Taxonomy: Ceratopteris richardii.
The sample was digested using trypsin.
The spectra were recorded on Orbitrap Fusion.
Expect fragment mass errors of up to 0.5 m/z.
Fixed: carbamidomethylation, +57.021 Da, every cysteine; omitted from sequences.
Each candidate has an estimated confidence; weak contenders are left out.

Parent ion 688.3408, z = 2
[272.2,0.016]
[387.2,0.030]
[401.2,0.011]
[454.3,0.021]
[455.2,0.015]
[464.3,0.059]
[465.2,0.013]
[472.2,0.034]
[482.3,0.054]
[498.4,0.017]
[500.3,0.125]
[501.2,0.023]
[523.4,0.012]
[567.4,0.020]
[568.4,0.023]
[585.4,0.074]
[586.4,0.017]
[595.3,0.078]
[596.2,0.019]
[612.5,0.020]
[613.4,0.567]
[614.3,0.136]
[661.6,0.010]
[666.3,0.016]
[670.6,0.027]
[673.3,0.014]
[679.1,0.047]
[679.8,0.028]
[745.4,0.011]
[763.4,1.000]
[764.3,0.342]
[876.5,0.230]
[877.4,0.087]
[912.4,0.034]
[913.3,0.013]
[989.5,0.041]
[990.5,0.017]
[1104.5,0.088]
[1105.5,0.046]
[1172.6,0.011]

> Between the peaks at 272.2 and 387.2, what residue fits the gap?
The spacing comes out at 115.0. That corresponds to aspartate (D), residue mass 115.0.

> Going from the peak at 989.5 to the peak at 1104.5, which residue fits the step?
Here the gap is 115.0, a match for aspartate (D) with its residue mass of 115.0.

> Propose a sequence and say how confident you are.
1) DGVDLLPSDPYGK [very high, 99%]

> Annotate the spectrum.
  272.2 b3
  387.2 b4
  464.3 y4
  465.2 y4 iso1
  472.2 a5
  482.3 b5-H2O
  500.3 b5
  501.2 b5 iso1
  585.4 a6
  595.3 b6-H2O
  596.2 b6-H2O iso1
  613.4 b6
  614.3 b6 iso1
  763.4 y7
  764.3 y7 iso1
  876.5 y8
  877.4 y8 iso1
  912.4 b9
  913.3 b9 iso1
  989.5 y9
  990.5 y9 iso1
  1104.5 y10
  1105.5 y10 iso1
  1172.6 b11

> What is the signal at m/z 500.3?
The peak at m/z 500.3 is b5: the first 5 residues (DGVDL), charge 1+.

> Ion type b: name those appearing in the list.
b3, b4, b5, b6, b9 and b11.

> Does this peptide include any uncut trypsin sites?
Count: 0.

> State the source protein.
glutathione transferase (KP509_30G006800, A0A8T2R1K1), residues 82 to 94; the same sequence is also encoded elsewhere (other genes: 1).